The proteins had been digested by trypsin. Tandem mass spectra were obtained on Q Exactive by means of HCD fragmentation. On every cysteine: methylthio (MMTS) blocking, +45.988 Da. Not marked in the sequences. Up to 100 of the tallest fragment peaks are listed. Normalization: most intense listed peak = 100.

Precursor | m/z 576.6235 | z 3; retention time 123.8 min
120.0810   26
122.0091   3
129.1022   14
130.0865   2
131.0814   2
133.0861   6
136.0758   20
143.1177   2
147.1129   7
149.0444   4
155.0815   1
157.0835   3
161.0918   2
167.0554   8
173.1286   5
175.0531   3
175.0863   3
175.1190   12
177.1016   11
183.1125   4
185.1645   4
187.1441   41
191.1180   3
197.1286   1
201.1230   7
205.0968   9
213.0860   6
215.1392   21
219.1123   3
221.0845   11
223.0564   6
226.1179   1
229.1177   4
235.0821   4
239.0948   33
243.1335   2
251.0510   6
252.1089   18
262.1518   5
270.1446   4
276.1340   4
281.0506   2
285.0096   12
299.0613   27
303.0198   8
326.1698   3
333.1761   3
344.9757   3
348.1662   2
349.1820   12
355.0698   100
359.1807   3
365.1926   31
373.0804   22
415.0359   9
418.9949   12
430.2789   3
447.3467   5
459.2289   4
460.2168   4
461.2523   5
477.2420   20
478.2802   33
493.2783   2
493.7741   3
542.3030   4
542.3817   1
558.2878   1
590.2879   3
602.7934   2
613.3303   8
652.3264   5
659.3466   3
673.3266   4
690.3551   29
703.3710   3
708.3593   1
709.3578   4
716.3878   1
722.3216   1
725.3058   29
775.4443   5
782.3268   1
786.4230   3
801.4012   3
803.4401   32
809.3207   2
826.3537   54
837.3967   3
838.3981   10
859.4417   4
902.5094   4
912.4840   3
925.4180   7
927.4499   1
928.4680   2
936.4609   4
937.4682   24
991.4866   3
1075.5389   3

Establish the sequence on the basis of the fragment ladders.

At charge 3+, a precursor m/z of 576.6235 gives a neutral mass of 1726.849 Da.

Series: y; read from: C-terminus; start: water plus a proton (19.018):
y1 175.1190: +156.1012 = R
y2 262.1518: +87.0328 = S
y3 349.1820: +87.0302 = S
y4 477.2420: +128.0600 = Q
y6 725.3058: +248.0638 = a gap that may be C(+45.99) + V, or M(+15.99) + T (this step gives no order)
y7 826.3537: +101.0479 = T
y8 925.4180: +99.0643 = V
MH+ exceeds the last y ion by 802.44, corresponding to a gap of unknown composition

b series | from N-terminus | start H+ (1.007):
b2 252.1089: +251.1016 = a gap that may be H + N (this step gives no order)
b3 365.1926: +113.0837 = L/I
b4 478.2802: +113.0876 = L/I
b6 690.3551: +212.0749 = a gap that may be D + P (this step gives no order)
b7 803.4401: +113.0850 = L/I
b8 902.5094: +99.0693 = V

Result: <251.1016>LL<212.0749>LVT<248.0638>QSSR, incomplete where a mass is shown. L is written for L/I.

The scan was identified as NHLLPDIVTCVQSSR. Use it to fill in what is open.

- NH: calculated 251.102, observed 251.1016
- PD: calculated 212.080, observed 212.0749
- C(+45.99)V: calculated 248.065, observed 248.0638
Calculated mass 1726.849 Da; observed 1726.849 Da.

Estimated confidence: 99%
Annotation: 826.35 -> y7+; 478.28 -> b4+; 803.44 -> b7+; 365.19 -> b3+; 690.36 -> b6+; 725.31 -> y6+; 477.24 -> y4+; 252.11 -> b2+; 349.18 -> y3+; 175.12 -> y1+; 925.42 -> y8+; 775.44 -> a7+; 461.25 -> b4-NH3+; 262.15 -> y2+; 902.51 -> b8+; 673.33 -> b6-NH3+; 460.22 -> y4-NH3+; 235.08 -> b2-NH3+; 459.23 -> y4-H2O+; 326.17 -> LPD internal; 809.32 -> y7-NH3+; 493.28 -> b9-H2O++; 348.17 -> b3-NH3+
Probably co-isolated: TLVEDLFADK (2+, m/z 575.80): 147.11 -> y1+; 215.14 -> b2+; 333.18 -> y3+; 708.36 -> y6+; 837.40 -> y7+; 936.46 -> y8+